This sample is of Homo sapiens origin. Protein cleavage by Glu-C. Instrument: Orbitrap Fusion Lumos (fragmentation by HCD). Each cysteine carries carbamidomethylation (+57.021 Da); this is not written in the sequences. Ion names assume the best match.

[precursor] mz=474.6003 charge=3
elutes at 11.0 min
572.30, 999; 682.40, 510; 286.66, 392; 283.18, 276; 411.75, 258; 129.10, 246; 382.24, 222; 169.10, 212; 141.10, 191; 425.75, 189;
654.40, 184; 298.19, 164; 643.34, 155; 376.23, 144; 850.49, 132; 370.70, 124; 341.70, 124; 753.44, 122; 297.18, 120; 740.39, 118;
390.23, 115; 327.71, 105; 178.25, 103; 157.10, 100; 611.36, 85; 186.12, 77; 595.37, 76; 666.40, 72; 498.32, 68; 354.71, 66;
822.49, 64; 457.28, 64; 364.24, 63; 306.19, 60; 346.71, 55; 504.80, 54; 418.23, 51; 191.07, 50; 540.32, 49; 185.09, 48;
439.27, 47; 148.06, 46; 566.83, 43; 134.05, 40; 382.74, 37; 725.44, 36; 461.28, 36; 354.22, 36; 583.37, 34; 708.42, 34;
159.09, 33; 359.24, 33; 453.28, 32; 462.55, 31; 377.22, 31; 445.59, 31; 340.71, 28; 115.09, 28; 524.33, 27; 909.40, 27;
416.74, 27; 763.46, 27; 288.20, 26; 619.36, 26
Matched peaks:
134.05 y1
141.10 int. PA-CO
157.10 a2
169.10 int. PA
185.09 b2
186.12 int. GK
191.07 y2
283.18 int. PGK
286.66 y6 2+
297.18 b6-H2O 2+
306.19 b6 2+
341.70 b7 2+
354.22 int. APGK
370.70 y8 2+
382.24 int. PGKV
390.23 b8 2+
416.74 b9-H2O 2+
418.23 y4
425.75 b9 2+
439.27 int. PGKVG
445.59 y14 3+
524.33 int. PARKA
540.32 b5
566.83 b12 2+
572.30 y6
583.37 a6
595.37 int. PARKAA
611.36 b6
619.36 y13 2+
643.34 y7
654.40 a7
682.40 b7
740.39 y8
822.49 a9
850.49 b9
Peptide call: SPARKAAPAPGKVGD
Confidence in the match: confident, 99%
Elemental formula: C61H104N20O19
Theoretical neutral mass: 1420.7787 Da
Matched intensity: 71%
Bonds covered: 11 of 14
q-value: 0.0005
From protein: Treacle protein (TCOF1, Q13428)
Organism: Homo sapiens
Termini: one end was not made by the enzyme
Stretches of unproven order: A3-K5, P10-G11